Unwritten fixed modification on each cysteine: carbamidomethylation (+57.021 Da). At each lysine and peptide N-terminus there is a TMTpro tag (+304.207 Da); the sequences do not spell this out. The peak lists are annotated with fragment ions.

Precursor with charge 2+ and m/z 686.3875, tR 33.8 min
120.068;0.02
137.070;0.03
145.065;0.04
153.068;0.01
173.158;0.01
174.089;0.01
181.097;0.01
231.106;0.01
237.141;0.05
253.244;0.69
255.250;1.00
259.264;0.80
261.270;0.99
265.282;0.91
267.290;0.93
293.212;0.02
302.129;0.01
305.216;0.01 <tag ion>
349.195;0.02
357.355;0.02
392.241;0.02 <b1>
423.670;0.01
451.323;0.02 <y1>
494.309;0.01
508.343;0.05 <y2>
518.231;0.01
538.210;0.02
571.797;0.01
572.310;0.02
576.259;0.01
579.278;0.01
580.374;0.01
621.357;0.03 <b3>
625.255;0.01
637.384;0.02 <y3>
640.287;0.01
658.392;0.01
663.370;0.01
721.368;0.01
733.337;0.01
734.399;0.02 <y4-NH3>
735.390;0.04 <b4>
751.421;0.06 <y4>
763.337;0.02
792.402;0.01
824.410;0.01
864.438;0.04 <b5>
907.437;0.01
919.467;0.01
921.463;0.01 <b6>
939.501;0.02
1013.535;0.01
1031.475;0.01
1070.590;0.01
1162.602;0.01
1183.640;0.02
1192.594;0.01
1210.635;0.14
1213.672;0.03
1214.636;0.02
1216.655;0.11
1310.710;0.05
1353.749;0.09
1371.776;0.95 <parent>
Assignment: STQNEGK, 0.90
Modifications: only the fixed ones; Share of listed intensity explained: 17%; Bonds covered: 5 of 6; Observed mass: 1370.760 Da; Residues whose order the peaks leave open: T2-Q3

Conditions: Sample: Cricetulus griseus. Sample details: run type: fraction series; strain: CHO-K1 GS; material: cells; extract: tryptic peptides, high pH reversed-phase fraction; fraction: fraction 2. The protein sample was treated with trypsin for digestion. Instrument of acquisition: timsTOF Pro.